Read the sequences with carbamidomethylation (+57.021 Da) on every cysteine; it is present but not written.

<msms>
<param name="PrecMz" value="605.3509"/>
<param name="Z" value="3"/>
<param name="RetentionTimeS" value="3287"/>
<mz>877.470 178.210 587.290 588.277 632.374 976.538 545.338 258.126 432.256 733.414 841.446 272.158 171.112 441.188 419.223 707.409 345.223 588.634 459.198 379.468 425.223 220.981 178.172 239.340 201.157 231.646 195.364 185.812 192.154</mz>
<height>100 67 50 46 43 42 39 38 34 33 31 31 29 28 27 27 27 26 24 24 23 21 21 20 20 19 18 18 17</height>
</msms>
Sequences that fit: {"AVTPTAALLVGSTSLSVAR": "almost certain"}
Elemental formula: C79H140N22O26; Intensity explained: 43%; Bond coverage: 9 of 18; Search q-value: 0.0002; Protein match: Universal stress protein family protein (MSMEG_5733, A0R478); Location: 117-135; Organism: Mycolicibacterium smegmatis; Observed mass: 1813.031 Da; Order not shown by the fragments: A1-V2, P4-L9, G11-S12, V17-R19
Peak annotations:
m/z 171.112: b(2)
m/z 272.158: b(3)
m/z 345.223: y(3)
m/z 432.256: y(4)
m/z 545.338: y(5)
m/z 632.374: y(6)
m/z 707.409: b(8)-18
m/z 733.414: y(7)
m/z 877.470: y(9)
m/z 976.538: y(10)

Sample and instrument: Sample: Mycolicibacterium smegmatis. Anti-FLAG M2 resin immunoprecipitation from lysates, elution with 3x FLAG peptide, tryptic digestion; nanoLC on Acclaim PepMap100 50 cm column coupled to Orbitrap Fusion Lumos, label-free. Sample conditions: material: cells; genotype: wild type (untagged); time: stationary phase (24 h); medium: Middlebrook 7H9 with 0.2% glycerol and 0.05% Tween 80; extract: anti-FLAG immunoprecipitation eluate. Proteins were digested with trypsin. Instrument and fragmentation method: Orbitrap Fusion Lumos, HCD.